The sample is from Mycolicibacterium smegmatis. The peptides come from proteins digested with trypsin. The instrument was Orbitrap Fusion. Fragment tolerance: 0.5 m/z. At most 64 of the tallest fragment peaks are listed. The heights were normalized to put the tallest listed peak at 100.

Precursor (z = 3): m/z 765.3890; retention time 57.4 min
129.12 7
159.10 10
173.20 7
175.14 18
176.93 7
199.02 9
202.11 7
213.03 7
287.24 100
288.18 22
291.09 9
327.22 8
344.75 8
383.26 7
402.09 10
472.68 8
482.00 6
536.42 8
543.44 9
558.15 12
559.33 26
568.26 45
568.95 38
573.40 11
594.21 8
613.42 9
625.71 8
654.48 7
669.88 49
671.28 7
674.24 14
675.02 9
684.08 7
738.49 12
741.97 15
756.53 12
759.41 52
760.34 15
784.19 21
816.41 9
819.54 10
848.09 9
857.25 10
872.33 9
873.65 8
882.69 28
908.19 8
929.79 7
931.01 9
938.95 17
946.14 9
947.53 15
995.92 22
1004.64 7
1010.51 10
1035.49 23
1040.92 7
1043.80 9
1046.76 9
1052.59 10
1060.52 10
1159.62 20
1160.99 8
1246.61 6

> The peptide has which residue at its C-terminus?
Arginine (R).

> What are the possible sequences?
{"ATDLINRYPDNGYLDLRER": "very strong"}

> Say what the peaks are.
173.20 (b2+); 175.14 (y1+); 287.24 (y4++); 344.75 (y5++); 383.26 (b4-H2O+); 559.33 (y9-H2O++); 568.26 (y9++); 573.40 (y4+); 625.71 (y10++); 669.88 (y16+++); 671.28 (y5-NH3+); 674.24 (y11++); 738.49 (b13-H2O++); 741.97 (y18+++); 759.41 (precursor-H2O+++); 947.53 (b8+ or y15++); 1060.52 (b18++); 1159.62 (b10+)

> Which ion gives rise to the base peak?
The annotation at m/z 287.24 is y4++, which stands for the last 4 residues (LRER), charge 2+.

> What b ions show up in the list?
b2, b10 and b18.

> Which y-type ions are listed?
y1, y4, y5, y9, y10, y11, y16 and y18.